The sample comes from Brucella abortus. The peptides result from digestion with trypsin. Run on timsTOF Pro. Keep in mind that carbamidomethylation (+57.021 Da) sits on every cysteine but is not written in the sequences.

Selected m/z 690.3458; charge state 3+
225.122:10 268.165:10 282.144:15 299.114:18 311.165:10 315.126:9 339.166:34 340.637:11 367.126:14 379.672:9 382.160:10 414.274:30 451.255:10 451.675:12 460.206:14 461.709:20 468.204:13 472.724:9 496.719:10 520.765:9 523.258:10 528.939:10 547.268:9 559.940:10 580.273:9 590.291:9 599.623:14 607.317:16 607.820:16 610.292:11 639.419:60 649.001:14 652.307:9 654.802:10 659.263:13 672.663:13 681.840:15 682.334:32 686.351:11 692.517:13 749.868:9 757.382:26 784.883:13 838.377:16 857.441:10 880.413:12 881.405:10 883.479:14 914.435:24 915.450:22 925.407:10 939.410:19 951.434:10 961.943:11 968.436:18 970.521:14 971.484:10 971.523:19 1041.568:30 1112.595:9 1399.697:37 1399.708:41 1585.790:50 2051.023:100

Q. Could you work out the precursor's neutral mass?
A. Neutral mass: 2068.016 Da; formula: (m/z − 1.00728) × 3.

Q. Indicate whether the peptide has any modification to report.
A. Negative.

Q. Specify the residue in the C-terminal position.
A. That is lysine (K).

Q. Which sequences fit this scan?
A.
- QLGGEANGETAASDEPKPLGK 99%

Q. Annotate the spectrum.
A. 225.122: b2-NH3, 268.165: int. PLG, 282.144: b3-NH3, 339.166: b4-NH3, 414.274: y4, 468.204: b5-NH3, 607.317: y12²⁺, 607.820: y12²⁺ M+1, 639.419: y6, 652.307: b7-H2O, 757.382: y15²⁺, 838.377: b9-H2O, 883.479: y8, 914.435: y19²⁺, 939.410: b10-H2O, 961.943: b20²⁺, 970.521: y9, 1041.568: y10, 1112.595: y11, 1399.708: y14

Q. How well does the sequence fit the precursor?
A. The deviation from the calculated m/z of 690.3430 is +4.0 ppm.

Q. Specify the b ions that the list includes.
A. b20.

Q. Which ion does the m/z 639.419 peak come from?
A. The ion at m/z 639.419 is y6, corresponding to the last 6 residues (PKPLGK), charge 1+.